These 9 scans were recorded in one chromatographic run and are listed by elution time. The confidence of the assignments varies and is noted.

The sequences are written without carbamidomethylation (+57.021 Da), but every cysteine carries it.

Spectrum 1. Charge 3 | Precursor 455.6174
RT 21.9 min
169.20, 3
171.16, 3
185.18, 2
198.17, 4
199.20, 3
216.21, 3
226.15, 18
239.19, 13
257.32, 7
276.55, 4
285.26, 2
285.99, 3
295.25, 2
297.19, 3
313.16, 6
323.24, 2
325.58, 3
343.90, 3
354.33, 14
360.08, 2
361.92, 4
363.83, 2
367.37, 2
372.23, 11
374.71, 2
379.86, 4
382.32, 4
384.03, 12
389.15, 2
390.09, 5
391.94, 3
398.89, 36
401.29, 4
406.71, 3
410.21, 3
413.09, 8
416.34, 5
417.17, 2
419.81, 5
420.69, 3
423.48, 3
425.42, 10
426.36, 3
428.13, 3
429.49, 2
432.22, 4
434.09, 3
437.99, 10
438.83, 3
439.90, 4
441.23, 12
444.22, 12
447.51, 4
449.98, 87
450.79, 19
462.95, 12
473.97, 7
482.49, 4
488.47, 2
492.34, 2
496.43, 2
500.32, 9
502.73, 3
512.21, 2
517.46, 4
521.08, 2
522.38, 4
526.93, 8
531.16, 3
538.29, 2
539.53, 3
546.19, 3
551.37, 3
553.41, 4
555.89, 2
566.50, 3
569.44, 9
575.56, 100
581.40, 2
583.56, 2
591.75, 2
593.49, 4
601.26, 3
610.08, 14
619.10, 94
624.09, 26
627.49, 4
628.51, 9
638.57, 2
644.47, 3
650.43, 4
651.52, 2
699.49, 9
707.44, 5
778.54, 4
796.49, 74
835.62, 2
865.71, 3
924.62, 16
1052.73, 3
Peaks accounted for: parent-H2O+++ (449.98) | y10 (924.62) | b13++ (610.08) | y10++ (462.95) | b4 (441.23) | y6 (500.32) | y7 (628.51) | y11++ (526.93) | b3 (313.16) | b8 (865.71) | y11 (1052.73) | a3 (285.26) | b3-H2O (295.25) | b2 (185.18)
Interpretation: SPKKPAKKPAGGAK (85%) / none of these (15%)
Precursor error: +0.3 ppm; Protein match: Histone H1-like (LOC110081856, A0A6J0U403); Position in protein: 151-164; Residues the ladder does not order: S1-P2, P5-K7, P9-A13

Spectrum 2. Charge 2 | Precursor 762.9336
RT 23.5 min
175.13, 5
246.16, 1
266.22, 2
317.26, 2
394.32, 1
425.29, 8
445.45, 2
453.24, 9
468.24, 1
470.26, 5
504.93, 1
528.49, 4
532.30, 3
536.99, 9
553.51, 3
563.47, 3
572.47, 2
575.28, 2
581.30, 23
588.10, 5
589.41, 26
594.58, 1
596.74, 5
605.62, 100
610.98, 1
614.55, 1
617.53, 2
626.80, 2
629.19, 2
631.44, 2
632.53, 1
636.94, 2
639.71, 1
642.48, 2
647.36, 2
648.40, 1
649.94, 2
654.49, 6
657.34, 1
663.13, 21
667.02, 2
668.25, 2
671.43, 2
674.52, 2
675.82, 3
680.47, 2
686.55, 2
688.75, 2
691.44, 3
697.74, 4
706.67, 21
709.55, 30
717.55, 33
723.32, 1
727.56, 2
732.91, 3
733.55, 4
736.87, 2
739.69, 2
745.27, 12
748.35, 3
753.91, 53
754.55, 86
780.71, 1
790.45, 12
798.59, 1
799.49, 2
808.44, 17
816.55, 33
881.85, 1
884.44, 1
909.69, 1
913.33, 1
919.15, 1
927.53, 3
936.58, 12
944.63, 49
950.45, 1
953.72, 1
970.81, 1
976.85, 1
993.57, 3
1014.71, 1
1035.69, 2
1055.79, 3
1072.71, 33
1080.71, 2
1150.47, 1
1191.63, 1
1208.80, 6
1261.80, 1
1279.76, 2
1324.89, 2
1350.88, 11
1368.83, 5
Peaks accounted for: nothing assigned
Interpretation: not identified

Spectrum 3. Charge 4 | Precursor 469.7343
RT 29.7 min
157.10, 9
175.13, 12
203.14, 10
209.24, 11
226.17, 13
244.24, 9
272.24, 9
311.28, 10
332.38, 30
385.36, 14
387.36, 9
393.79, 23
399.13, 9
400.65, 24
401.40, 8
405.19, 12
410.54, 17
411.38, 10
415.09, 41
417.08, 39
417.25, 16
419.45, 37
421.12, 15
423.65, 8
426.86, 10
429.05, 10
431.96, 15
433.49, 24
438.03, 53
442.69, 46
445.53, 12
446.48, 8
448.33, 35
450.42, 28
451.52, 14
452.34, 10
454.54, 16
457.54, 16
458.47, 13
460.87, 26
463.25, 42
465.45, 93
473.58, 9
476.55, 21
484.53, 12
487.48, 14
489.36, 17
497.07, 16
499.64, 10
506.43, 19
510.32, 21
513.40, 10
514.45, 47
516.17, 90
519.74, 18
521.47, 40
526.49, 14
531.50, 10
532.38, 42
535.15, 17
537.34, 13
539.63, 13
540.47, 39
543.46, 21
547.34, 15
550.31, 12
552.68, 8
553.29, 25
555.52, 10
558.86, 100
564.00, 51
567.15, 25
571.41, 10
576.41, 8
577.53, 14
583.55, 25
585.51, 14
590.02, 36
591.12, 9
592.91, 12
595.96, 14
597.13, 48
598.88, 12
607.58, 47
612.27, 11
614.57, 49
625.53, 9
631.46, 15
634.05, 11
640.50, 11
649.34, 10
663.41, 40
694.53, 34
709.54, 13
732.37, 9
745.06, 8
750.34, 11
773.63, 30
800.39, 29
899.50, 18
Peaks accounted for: nothing assigned
Interpretation: no reliable match

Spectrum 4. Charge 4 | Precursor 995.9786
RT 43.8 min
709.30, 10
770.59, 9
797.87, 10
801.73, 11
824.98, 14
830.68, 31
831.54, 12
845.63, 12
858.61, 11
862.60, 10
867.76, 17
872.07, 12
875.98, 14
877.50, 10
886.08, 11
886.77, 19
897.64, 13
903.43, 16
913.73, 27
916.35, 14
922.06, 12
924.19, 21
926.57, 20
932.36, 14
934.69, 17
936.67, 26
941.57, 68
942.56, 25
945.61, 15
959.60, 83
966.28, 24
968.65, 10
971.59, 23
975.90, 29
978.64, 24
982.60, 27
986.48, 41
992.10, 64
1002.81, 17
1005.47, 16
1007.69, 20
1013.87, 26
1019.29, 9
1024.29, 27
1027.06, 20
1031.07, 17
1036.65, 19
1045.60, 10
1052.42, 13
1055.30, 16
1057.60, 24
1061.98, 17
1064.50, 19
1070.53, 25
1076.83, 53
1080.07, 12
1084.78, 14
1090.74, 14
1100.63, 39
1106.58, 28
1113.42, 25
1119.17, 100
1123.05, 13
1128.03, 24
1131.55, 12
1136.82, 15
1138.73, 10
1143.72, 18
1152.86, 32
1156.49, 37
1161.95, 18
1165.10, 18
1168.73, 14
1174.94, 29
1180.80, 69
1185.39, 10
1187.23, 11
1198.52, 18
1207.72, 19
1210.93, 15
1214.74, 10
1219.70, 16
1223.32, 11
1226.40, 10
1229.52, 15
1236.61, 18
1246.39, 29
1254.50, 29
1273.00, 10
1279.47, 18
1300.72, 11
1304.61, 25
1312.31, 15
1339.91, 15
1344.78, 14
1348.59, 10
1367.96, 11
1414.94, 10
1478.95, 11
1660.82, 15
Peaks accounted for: y33+++ or y21++ (1119.17) | y31+++ (1076.83) | y28+++ (986.48) | y32+++ (1100.63) | y12 (1304.61) | y10 (1070.53) | y11 (1207.72) | y23++ (1219.70) | y25++ (1312.31) | y28++ (1478.95)
Interpretation: GYGYGQGAGTLSMDKGEALGIKHEGAQPHQPTNNPNASK (99%)
Precursor error: -0.5 ppm; Protein match: Cysteine and glycine-rich protein 1 (CSRP1, A0A6J0STL3); Position in protein: 70-108; Residues the ladder does not order: G1-G7, G9-L11, S12-D14, K15-G16, E17-Q27, Q30-K39

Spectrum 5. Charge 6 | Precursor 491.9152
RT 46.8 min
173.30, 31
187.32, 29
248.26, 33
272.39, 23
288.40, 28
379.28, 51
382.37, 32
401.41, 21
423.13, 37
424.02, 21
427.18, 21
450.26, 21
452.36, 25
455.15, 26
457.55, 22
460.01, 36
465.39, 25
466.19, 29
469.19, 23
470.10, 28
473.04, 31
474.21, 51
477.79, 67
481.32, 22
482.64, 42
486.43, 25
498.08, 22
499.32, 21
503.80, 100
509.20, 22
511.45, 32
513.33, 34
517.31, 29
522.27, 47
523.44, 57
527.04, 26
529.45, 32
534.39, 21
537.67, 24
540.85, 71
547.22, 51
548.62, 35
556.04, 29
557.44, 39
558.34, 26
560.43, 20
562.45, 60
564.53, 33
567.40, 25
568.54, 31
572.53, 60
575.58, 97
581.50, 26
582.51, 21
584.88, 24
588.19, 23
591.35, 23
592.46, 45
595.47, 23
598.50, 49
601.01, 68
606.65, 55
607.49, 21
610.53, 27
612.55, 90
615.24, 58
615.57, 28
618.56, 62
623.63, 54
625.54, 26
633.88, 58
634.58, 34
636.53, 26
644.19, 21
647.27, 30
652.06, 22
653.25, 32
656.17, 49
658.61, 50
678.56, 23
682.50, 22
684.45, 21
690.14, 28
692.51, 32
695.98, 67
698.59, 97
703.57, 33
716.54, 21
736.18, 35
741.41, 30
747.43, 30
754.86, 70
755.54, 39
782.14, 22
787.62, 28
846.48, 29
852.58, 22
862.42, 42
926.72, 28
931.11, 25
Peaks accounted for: nothing assigned
Interpretation: unidentified

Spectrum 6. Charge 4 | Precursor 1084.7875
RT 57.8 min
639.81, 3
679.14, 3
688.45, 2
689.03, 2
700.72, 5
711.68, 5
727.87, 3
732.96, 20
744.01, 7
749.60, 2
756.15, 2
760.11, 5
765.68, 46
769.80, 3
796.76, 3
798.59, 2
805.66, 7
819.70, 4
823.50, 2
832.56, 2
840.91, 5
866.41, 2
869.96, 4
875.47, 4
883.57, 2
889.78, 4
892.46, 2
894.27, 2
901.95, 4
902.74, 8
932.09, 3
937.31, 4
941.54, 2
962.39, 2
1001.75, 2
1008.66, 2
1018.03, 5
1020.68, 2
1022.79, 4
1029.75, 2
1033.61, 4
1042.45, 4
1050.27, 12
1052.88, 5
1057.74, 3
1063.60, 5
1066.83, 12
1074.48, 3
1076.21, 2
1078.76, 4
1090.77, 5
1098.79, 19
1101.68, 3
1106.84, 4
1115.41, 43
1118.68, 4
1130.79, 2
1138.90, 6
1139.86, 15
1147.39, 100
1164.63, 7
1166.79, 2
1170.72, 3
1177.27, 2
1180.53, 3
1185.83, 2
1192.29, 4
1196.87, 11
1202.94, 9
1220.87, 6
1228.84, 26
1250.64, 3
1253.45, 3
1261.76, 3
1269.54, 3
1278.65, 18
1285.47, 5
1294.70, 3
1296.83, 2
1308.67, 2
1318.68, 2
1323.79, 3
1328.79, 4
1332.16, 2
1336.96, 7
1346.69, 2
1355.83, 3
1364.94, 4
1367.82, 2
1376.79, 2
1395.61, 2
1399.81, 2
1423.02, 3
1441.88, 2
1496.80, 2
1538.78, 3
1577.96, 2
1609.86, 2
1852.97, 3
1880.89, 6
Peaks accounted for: y22++ (1147.39) | y23++ (1228.84) | y21+++ (732.96) | y21++ (1098.79) | b11 (1278.65) | y32+++ (1139.86) | y20++ (1050.27) | b34+++ (1196.87) | b10 (1164.63) | b17 (1880.89) | b9 (1033.61) | y10 (1118.68) | b13 (1538.78) | b7 (823.50) | y27++ (1399.81)
Interpretation: TDTVYRSPIMNPYAASLYPPPQAPAANYPAAAARAPVM[+15.9949]CR (98%)
Precursor error: +4.2 ppm; Protein match: Fibulin-5 (FBLN5, A0A6J0UIF8); Position in protein: 72-111; Residues the ladder does not order: T1-S7, P12-Y13, A14-L17, P21-A30, A31-R34, A35-R40

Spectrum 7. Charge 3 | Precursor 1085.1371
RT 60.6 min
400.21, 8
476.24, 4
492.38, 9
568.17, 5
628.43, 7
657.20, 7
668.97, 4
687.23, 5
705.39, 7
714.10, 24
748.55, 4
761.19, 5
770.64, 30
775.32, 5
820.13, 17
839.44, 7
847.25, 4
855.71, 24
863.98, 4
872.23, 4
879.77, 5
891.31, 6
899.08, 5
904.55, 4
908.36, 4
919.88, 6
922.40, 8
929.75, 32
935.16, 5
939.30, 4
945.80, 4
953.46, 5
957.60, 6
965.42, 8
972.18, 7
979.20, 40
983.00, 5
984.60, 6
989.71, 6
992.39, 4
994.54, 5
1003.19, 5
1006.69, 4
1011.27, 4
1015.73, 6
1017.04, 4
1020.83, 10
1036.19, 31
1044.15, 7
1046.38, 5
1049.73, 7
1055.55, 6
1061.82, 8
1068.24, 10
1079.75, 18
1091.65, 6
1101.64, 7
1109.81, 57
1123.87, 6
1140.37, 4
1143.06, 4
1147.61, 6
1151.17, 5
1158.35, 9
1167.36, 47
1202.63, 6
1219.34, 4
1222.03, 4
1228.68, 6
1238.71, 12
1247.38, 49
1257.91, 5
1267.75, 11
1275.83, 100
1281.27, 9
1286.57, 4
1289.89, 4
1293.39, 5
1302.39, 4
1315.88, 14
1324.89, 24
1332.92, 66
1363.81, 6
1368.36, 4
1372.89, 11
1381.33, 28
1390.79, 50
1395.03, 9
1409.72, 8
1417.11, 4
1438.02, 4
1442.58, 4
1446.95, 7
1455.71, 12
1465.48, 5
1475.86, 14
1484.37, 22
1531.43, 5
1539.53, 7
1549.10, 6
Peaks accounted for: y21++ (1275.83) | y22++ (1332.92) | y18++ (1109.81) | y20++ (1247.38) | y19++ (1167.36) | y17++ (1036.19) | y12++ (770.64) | y14++ (855.71) | y11++ (714.10) | y13++ (820.13) | y19-H2O++ or y19-NH3++ (1158.35) | y7++ (492.38) | b12-NH3 (1281.27) | y27+++ (1061.82) | y7-H2O (965.42) | y4 (628.43) | b7-NH3 (687.23) | b8 (761.19) | b5 (476.24)
Interpretation: ASEGMNNGCDFDVFAVINNNTPEEHRCR (90%)
Precursor error: +3.8 ppm; Protein match: Protein-glutamine gamma-glutamyltransferase 2 (TGM2, A0ABM5G4V5); Position in protein: 477-504; Residues the ladder does not order: S2-M5, D12-F14, N18-T21, P22-E24, H25-R28

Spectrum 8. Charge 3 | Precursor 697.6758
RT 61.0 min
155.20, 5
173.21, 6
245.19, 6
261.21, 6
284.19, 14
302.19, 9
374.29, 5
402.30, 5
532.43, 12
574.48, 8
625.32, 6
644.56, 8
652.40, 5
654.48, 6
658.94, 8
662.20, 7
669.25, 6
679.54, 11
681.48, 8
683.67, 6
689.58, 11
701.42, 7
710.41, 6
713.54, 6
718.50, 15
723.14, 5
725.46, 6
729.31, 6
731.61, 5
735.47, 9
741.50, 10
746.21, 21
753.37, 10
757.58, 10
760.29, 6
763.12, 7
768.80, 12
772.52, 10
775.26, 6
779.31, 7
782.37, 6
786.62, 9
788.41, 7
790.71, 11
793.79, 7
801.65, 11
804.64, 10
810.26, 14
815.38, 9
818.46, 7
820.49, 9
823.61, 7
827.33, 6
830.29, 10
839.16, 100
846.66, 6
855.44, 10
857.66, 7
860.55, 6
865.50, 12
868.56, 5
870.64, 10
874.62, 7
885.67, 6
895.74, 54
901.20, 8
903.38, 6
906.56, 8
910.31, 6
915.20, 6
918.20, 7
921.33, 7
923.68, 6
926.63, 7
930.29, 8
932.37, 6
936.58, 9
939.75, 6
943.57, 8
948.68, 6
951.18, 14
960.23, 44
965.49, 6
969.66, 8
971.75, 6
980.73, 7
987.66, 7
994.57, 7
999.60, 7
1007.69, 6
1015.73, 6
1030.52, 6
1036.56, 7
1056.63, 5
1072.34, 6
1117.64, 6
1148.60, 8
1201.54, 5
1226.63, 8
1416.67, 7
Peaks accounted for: nothing assigned
Interpretation: none found

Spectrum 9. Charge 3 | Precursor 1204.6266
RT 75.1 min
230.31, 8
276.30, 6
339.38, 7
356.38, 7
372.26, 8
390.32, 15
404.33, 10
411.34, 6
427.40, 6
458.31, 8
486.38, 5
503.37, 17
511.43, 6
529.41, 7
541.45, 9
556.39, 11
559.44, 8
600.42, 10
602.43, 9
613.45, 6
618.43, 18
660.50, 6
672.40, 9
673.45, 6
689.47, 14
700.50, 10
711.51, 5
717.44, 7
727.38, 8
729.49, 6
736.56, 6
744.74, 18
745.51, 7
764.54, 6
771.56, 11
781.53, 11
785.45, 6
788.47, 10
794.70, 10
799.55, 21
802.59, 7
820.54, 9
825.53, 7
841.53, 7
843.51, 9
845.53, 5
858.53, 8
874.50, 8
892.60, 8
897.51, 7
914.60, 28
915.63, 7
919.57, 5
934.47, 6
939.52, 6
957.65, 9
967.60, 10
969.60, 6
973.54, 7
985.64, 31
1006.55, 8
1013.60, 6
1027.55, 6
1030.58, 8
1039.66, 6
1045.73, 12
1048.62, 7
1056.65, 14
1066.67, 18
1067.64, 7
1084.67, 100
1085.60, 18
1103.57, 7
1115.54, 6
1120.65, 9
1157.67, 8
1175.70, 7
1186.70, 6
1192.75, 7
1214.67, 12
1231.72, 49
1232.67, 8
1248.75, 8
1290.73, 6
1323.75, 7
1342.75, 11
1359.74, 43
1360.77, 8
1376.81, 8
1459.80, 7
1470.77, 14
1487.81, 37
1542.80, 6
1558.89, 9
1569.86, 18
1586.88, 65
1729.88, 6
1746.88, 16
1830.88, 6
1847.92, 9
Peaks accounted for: nothing assigned
Interpretation: no confident match

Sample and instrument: Species of origin: Pogona vitticeps. The study profiles transcriptome and proteome changes across the hibernation season in a reptile, the central bearded dragon. Brain, heart and skeletal muscle were taken from three male animals per time point; proteomics compared late hibernation with 2 months post-arousal using label-free quantification. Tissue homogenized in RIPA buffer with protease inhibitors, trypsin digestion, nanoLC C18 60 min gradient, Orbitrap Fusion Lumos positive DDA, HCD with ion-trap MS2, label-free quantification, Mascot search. Enzymatic digestion was performed using trypsin. The experiment used Orbitrap Fusion Lumos as its mass spectrometer. MS2 resolution: low (0.5 m/z tolerance).